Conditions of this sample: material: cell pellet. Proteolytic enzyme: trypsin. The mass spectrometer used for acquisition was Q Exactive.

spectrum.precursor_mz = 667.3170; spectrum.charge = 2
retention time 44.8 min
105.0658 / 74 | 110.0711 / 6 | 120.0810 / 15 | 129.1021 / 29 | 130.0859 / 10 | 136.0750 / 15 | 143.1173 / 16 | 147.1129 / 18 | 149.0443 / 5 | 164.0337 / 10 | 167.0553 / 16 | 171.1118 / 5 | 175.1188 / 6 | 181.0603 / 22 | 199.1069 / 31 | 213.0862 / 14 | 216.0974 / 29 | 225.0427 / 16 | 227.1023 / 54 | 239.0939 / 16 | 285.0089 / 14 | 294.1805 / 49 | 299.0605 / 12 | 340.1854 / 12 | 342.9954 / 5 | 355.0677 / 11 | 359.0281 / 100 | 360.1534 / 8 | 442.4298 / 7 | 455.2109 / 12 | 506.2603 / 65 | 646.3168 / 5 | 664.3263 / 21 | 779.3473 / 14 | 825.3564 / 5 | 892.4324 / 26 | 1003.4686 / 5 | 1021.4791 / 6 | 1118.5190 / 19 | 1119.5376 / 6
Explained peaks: y1 at 147.1129 | y2 at 294.1805 | y4 at 506.2603 | y6 at 664.3263 | y7 at 779.3473 | y8 at 892.4324 | y9 at 1021.4791 | y10 at 1118.5190 | b2 at 216.0974 | y1-H2O at 129.1021 | y1-NH3 at 130.0859 | y6-H2O at 646.3168 | y9-H2O at 1003.4686 | internal PEL at 340.1854 | internal PDF at 360.1534 | internal PELD at 455.2109 | imm. F at 120.0810
Interpretation: SQPELDGTPDFK
How sure: 99%
Modified residues: none
Molecular formula: C58H88N14O22
Monoisotopic mass: 1332.6198 Da
Error: -0.2 ppm
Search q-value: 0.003
Specificity: one end was not made by the enzyme
Order not shown by the fragments: S1-Q2, G7-T8, P9-D10